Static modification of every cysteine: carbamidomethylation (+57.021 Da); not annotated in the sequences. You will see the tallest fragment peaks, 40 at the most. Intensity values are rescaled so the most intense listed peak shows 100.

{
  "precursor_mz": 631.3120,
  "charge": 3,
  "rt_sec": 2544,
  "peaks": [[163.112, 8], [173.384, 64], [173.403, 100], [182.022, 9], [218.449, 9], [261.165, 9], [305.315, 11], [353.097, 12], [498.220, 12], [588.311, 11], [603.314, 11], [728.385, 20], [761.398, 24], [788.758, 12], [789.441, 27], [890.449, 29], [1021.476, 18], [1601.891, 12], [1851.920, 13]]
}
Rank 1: EGTDLLLEMEESGVIEK
Match confidence: 0.60
Neutral mass: 1890.914 Da
Peaks accounted for: b5-H2O at 498.220, y7 at 761.398, y8 at 890.449, y9 at 1021.476

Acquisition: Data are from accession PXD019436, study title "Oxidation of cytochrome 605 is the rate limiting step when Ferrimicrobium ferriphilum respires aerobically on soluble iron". The sample was prepared from Ferrimicrobium acidiphilum DSM 19497. enzyme=trypsin. Fragmentation by HCD; spectra measured on Orbitrap Fusion.